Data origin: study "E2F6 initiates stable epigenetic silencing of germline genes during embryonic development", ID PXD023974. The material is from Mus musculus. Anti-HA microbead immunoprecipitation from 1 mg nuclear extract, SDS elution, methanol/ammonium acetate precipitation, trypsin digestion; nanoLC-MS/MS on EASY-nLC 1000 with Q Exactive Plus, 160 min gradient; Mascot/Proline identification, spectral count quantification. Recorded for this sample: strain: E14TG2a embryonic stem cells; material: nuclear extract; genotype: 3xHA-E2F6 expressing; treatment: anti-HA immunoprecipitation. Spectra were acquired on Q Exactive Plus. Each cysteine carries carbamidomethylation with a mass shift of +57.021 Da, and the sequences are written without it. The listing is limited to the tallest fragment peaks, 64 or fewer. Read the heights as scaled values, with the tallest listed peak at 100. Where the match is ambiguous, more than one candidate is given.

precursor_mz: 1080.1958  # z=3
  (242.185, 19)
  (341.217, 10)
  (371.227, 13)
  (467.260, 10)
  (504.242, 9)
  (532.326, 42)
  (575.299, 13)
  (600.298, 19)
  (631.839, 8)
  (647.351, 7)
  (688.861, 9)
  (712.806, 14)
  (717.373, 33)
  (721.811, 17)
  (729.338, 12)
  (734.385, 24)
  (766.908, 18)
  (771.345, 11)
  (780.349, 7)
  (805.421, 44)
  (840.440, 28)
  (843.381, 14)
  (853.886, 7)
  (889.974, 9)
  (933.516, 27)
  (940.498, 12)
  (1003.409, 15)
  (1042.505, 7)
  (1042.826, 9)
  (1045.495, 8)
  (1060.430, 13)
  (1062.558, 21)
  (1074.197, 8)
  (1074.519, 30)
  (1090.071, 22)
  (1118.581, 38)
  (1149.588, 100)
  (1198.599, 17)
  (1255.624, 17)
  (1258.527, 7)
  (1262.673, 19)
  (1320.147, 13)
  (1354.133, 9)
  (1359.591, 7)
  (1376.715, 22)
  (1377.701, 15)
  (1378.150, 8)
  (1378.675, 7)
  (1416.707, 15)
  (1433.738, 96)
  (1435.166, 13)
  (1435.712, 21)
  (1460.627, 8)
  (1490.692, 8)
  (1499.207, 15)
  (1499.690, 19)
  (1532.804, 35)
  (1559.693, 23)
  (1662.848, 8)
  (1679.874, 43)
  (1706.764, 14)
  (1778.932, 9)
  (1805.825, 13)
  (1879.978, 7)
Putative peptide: LKENDENCGPTTTVFVGNISEKASDMLIR, probability 99%
Chemical formula: C136H224N38O49S2 | Intensity explained: 93% | Bonds covered: 23 of 28 | Protein match: RNA-binding protein 25 (Rbm25, B2RY56) | Neutral mass: 3237.566 Da
Interpreted peaks: 242.185 -> b2; 371.227 -> b3; 467.260 -> y8 2+; 532.326 -> y4; 575.299 -> y10 2+; 600.298 -> b5; 631.839 -> y11 2+; 647.351 -> y5; 688.861 -> y12 2+; 717.373 -> y13 2+; 721.811 -> b13-H2O 2+; 729.338 -> b6; 734.385 -> y6; 766.908 -> y14 2+; 771.345 -> b14-H2O 2+; 780.349 -> b14 2+; 805.421 -> y7; 840.440 -> y15 2+; 843.381 -> b7; 853.886 -> b15 2+; 889.974 -> y16 2+; 933.516 -> y8; 940.498 -> y17 2+; 1003.409 -> b8; 1042.505 -> y28 3+; 1042.826 -> y28 3+ M+1; 1045.495 -> b19 2+; 1060.430 -> b9; 1062.558 -> y9; 1074.197 -> precursor-H2O 3+; 1074.519 -> precursor-NH3 3+; 1090.071 -> y20 2+; 1118.581 -> y21 2+; 1149.588 -> y10; 1198.599 -> y22 2+; 1255.624 -> y23 2+; 1258.527 -> b11; 1262.673 -> y11; 1320.147 -> y24 2+; 1354.133 -> b25 2+; 1359.591 -> b12; 1376.715 -> y12; 1377.701 -> y12 M+1; 1416.707 -> y13-NH3; 1433.738 -> y13; 1460.627 -> b13; 1490.692 -> y27-NH3 2+; 1499.207 -> y27 2+; 1499.690 -> y27 2+ M+1; 1532.804 -> y14; 1559.693 -> b14; 1662.848 -> y15-NH3; 1679.874 -> y15; 1706.764 -> b15; 1778.932 -> y16; 1805.825 -> b16; 1879.978 -> y17